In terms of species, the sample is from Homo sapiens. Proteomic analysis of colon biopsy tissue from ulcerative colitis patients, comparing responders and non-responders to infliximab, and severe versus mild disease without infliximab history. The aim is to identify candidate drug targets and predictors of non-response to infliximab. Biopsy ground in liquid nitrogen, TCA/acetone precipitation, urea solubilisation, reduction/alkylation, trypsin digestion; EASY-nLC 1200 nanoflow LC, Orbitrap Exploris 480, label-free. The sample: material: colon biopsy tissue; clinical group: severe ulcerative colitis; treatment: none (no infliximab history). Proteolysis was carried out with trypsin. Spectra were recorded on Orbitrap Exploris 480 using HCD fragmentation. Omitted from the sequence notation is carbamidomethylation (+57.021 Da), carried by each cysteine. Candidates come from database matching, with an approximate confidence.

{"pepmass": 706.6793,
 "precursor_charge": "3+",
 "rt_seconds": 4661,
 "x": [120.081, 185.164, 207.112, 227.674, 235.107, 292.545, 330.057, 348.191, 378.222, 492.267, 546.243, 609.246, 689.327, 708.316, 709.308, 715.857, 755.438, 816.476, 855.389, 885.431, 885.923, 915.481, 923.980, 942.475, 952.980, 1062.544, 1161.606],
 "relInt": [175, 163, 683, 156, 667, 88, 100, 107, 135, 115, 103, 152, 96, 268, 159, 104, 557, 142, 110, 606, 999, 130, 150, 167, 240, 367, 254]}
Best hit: SFIPDQHMVFCPEQLLR picked at isotope +1
Match confidence: 0.50
Other candidates: SFIPDQ[Deamidated]HMVFCPEQLLR (0.30)
Either deamidation, or the instrument picked a heavier isotope.
Protein match: Autophagy-related protein 9A (ATG9A, Q7Z3C6); Protein positions: 423-439; Species: Homo sapiens; Measured neutral mass: 2117.016 Da (M+1 peak)
Fragment ions (first sequence):
- y6, 755.438
- y6^2+, 378.222
- y7, 915.481
- y8, 1062.544
- y9, 1161.606
- y14^2+, 885.431
- b2, 235.107
- b3, 348.191
- a2, 207.112
- internal PDQHM, 609.246
- internal PDQHMV, 708.316
- imm. F, 120.081